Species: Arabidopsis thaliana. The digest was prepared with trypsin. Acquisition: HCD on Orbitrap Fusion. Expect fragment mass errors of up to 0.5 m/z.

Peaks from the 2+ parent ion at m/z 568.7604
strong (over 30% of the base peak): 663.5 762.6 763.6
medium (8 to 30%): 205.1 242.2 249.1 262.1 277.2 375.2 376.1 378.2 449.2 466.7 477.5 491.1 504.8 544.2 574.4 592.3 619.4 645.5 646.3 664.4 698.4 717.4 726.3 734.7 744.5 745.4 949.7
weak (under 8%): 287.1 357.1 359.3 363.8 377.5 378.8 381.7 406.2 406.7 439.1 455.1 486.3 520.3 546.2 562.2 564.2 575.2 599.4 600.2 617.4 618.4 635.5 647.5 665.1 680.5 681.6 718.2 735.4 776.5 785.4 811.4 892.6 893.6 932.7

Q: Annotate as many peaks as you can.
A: 205.1 y2, 249.1 b2, 262.1 y3, 357.1 y4-H2O, 375.2 y4, 378.2 b3, 449.2 a4, 564.2 a5, 592.3 b5, 663.5 b6, 664.4 b6 13C, 762.6 b7, 763.6 b7 13C

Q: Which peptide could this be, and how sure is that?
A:
* TM[Oxidation]EVDAVIGAD - very strong, 99%